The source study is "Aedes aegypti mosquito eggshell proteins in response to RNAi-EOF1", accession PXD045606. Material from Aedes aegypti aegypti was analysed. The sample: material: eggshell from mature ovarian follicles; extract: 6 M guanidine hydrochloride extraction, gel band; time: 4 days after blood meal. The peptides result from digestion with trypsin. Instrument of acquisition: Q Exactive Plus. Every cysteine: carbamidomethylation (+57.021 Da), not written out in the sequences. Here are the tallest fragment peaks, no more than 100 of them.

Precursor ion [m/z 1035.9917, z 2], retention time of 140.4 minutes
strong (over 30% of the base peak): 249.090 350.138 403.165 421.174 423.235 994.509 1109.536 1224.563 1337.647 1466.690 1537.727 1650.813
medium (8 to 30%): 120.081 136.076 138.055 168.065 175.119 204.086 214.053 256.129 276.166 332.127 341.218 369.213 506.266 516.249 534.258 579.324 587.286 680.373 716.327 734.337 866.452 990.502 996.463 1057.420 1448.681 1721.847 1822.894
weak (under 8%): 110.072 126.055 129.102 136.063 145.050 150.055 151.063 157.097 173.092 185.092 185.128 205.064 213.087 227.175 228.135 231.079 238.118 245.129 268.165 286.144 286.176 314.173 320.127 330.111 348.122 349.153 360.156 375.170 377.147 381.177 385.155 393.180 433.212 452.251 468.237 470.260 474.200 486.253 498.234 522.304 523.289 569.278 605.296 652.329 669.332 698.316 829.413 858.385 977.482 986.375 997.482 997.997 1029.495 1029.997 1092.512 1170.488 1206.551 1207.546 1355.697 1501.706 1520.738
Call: TM[Oxidation]TALAELDDQWTGVFTR (confident)
Mods: oxidation on M2; Theoretical neutral mass: 2069.9728 Da; Mass error: -1.9 ppm; Intensity explained: 74%; Bond coverage: 16 of 17; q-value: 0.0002; Neutral mass: 2069.969 Da
Fragment annotation: 120.08 = F immonium | 129.10 = int. GV-CO | 157.10 = int. GV | 173.09 = int. TA | 175.12 = y_1 | 185.09 = b_2-CH4SO | 185.13 = int. AL | 231.08 = b_2-H2O | 249.09 = b_2 | 268.17 = int. TAL-H2O | 276.17 = y_2 | 286.18 = int. TAL | 314.17 = int. LAE | 320.13 = int. M[Oxidation]TA | 332.13 = b_3-H2O | 350.14 = b_3 | 393.18 = a_4 | 403.17 = b_4-H2O | 421.17 = b_4 | 423.24 = y_3 | 433.21 = int. M[Oxidation]TAL | 470.26 = b_5-CH4SO | 506.27 = a_5 | 516.25 = b_5-H2O | 522.30 = y_4 | 534.26 = b_5 | 579.32 = y_5 | 587.29 = b_6-H2O | 605.30 = b_6 | 669.33 = y_11++ | 680.37 = y_6 | 716.33 = b_7-H2O | 734.34 = b_7 | 829.41 = b_8-H2O | 866.45 = y_7 | 977.48 = y_8-NH3 | 994.51 = y_8 | 1092.51 = y_9-NH3 | 1109.54 = y_9 | 1206.55 = y_10-H2O | 1207.55 = y_10-NH3 | 1224.56 = y_10 | 1337.65 = y_11 | 1448.68 = y_12-H2O | 1466.69 = y_12 | 1537.73 = y_13 | 1650.81 = y_14 | 1721.85 = y_15 | 1822.89 = y_16